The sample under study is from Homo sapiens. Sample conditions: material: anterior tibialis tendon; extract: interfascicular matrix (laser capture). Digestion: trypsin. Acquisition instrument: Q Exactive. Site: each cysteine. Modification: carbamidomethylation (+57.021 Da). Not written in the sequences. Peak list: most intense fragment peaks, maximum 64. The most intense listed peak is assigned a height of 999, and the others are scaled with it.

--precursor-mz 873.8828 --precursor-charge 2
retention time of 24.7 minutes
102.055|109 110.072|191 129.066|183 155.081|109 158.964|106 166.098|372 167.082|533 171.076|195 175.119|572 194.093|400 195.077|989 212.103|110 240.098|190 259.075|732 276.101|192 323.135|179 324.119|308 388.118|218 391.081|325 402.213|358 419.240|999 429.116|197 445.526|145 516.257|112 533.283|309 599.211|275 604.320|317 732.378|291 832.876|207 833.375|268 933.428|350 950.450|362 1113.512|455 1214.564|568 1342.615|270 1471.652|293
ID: QM[+15.9949]EQTYW[+31.9898]QANPFR
Match probability: 90%
Alternatives: none
Modifications: oxidation on M2 and dioxidation on W7; Chemical formula: C76H107N21O25S; Calculated monoisotopic mass: 1745.7468 Da; Share of listed intensity explained: 56%; Bond coverage: 10 of 12; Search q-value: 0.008; Protein match: Cartilage oligomeric matrix protein (COMP, P49747); Residues: 616-628; Measured neutral mass: 1745.751 Da; Order taken from the database: Q1-M2, P11-F12
Matched peaks: {"imm(E)": 102.055, "y1": 175.119, "b2-CH4SO": 212.103, "b2-NH3": 259.075, "b2": 276.101, "b3-NH3": 388.118, "y3-NH3": 402.213, "y3": 419.240, "y4-NH3": 516.257, "y4": 533.283, "y5": 604.320, "y6": 732.378, "y7-NH3": 933.428, "y7": 950.450, "y8": 1113.512, "y9": 1214.564, "y10": 1342.615, "y11": 1471.652}